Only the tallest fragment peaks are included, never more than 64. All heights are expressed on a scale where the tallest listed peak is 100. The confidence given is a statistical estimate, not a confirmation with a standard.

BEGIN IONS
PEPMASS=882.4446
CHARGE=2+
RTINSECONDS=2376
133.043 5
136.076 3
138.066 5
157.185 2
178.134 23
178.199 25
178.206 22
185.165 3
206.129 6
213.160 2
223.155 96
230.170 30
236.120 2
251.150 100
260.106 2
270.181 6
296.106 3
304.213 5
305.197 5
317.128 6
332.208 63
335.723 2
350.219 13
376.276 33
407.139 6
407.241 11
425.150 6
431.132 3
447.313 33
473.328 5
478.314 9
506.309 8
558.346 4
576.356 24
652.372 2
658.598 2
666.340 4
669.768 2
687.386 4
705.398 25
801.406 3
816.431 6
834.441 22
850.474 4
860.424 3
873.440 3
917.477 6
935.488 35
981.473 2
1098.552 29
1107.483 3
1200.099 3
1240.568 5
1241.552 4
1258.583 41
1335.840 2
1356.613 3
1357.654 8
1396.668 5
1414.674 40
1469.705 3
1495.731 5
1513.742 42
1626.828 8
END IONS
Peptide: HLVGVC[Carbamidomethyl]YTEEEAK[TMT6plex] (very high)
Modified residues: carbamidomethylation on C6 and a TMT 6/10/11-plex tag on K13 | Molecular formula: C74[13C]4H123N18[15N]O25S | Calculated monoisotopic mass: 1762.8763 Da | Precursor error: -0.9 ppm | Explained intensity: 84% | Bond coverage: 12 of 12 | Protein match: Cytochrome c1, heme protein, mitochondrial (Cyc1, Q9D0M3) | Protein's organism: Mus musculus
Annotated peaks: 251.150 (b2); 223.155 (a2); 332.208 (b3-H2O); 1513.742 (y11); 1258.583 (y8); 1414.674 (y10); 935.488 (y6); 376.276 (y1); 447.313 (y2); 230.170 (intact tag); 1098.552 (y7); 705.398 (y4); 576.356 (y3); 834.441 (y5); 350.219 (b3); 407.241 (b4); 478.314 (a5); 1357.654 (y9); 1626.828 (y12); 506.309 (b5); 270.181 (internal LVG); 816.431 (y5-H2O); 317.128 (internal GVC[Carbamidomethyl]); 917.477 (y6-H2O); 407.139 (internal C[Carbamidomethyl]YT-H2O); 425.150 (internal C[Carbamidomethyl]YT); 133.043 (immonium C(cam)); 1495.731 (y11-H2O); 1396.668 (y10-H2O); 1240.568 (y8-H2O); 1241.552 (y8-NH3); 687.386 (y4-H2O); 666.340 (b6); 558.346 (y3-H2O); 136.076 (immonium Y); 185.165 (internal LV-CO); 873.440 (prec-H2O(2+)); 213.160 (internal LV); 260.106 (internal VC[Carbamidomethyl])

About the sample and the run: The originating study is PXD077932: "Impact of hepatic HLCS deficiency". The sample comes from Mus musculus. Sample details: run type: fraction series; material: liver; genotype: Hlcs floxed; time: 24 h fasted; tmt mix: eGFP-injected control and iCre-injected Hlcs liver knockout; fraction: 10. Digestion: trypsin. Acquired on Orbitrap Fusion Lumos with HCD.